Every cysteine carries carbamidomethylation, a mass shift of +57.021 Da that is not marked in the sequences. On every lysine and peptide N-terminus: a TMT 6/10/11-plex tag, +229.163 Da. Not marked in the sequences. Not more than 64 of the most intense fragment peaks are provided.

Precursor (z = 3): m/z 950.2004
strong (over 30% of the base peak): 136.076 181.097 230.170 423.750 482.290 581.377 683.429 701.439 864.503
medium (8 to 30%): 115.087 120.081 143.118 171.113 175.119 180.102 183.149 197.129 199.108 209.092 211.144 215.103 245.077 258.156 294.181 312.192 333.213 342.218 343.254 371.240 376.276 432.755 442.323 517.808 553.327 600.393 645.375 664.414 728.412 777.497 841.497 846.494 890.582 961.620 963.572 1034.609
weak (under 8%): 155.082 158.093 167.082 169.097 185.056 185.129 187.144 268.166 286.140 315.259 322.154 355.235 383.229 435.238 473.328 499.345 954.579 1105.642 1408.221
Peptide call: LVGTTYVAAVDEPTLALIM[Oxidation]PILM[Oxidation]R
Posterior probability: 99%
Modified residues: oxidation on M19 and oxidation on M23 | Formula: C126[13C]4H219N28[15N]O37S2 | Theoretical neutral mass: 2847.5693 Da | Precursor mass error: +3.5 ppm | Explained intensity: 51% | Backbone bonds with an ion: 13 of 23 | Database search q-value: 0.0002
Fragment annotation: 175.119 y1; 322.154 y2; 435.238 y3; 645.375 y5; 343.254 b1; 442.323 b2; 499.345 b3; 600.393 b4; 701.439 b5; 864.503 b6; 963.572 b7; 1034.609 b8; 1105.642 b9; 158.093 y1-NH3; 258.156 y2-CH4SO; 371.240 y3-CH4SO; 581.377 y5-CH4SO; 728.412 y6-CH4SO; 841.497 y7-CH4SO; 954.579 y8-CH4SO; 683.429 b5-H2O; 846.494 b6-H2O; 315.259 a1; 286.140 internal-AVD; 294.181 internal-PTL-H2O; 312.192 internal-PTL; 383.229 internal-PTLA; 136.076 imm(Y); 230.170 cleaved tag

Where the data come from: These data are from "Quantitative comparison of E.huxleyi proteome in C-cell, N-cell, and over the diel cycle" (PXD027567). The material is from Emiliania huxleyi. The enzyme used for digestion was trypsin. Instrument: Q Exactive HF; fragmentation: HCD.